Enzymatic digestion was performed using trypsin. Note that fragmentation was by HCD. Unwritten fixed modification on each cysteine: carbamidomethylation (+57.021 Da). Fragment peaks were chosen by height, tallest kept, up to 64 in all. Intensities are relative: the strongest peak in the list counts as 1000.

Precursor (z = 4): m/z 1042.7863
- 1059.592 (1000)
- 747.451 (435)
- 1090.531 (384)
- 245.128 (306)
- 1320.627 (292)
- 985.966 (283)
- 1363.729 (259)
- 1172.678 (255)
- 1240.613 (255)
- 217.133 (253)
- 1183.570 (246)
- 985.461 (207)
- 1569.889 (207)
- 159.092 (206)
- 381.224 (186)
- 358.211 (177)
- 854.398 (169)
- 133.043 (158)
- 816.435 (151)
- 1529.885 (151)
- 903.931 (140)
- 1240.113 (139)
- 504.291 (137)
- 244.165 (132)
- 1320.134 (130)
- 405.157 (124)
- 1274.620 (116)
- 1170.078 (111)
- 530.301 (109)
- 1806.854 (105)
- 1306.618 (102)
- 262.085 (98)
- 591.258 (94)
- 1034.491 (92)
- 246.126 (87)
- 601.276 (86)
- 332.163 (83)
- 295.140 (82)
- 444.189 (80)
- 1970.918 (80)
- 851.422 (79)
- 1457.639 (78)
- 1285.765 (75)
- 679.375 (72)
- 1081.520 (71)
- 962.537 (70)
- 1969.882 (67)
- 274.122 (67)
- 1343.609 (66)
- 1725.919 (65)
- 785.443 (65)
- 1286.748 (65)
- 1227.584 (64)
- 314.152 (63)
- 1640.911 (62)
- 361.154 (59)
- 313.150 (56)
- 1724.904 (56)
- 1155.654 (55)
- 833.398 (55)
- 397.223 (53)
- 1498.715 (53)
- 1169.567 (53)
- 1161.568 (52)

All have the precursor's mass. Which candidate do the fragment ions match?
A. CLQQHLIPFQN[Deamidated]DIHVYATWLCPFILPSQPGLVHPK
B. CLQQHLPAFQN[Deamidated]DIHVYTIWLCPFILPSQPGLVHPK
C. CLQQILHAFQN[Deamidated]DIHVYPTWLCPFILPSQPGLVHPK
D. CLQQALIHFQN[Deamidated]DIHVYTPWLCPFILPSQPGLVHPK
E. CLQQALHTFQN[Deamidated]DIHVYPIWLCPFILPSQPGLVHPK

Choice E (CLQQALHTFQN[Deamidated]DIHVYPIWLCPFILPSQPGLVHPK).

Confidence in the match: highly likely
Other possibilities: CLQQALHTFQ[Deamidated]NDIHVYPIWLCPFILPSQPGLVHPK - less likely
Ion assignments, taking the likeliest candidate: 244.165 = y2 | 381.224 = y3 | 747.451 = y7 | 962.537 = y9 | 1059.592 = y10 | 530.301 = y10^2+ | 1172.678 = y11 | 1285.765 = y12 | 1529.885 = y14 | 274.122 = b2 | 601.276 = b5 | 851.422 = b7 | 1227.584 = b10 | 1457.639 = b12 | 854.398 = b14^2+ | 1806.854 = b15 | 903.931 = b15^2+ | 985.461 = b16^2+ | 1090.531 = b18^2+ | 1183.570 = b19^2+ | 1240.113 = b20^2+ | 1320.134 = b21^2+ | 1155.654 = y11-17 | 1081.520 = b9-18 | 133.043 = a1 | 246.126 = a2 | 217.133 = internal-PF-28 | 245.128 = internal-PF | 295.140 = internal-PSQ-18 | 313.150 = internal-PSQ | 358.211 = internal-PFI | 397.223 = internal-PIW | 405.157 = internal-CPF | 504.291 = internal-PGLVH | 159.092 = imm(W) | 985.966 = b16^2+ 13C | 1240.613 = b20^2+ 13C | 1320.627 = b21^2+ 13C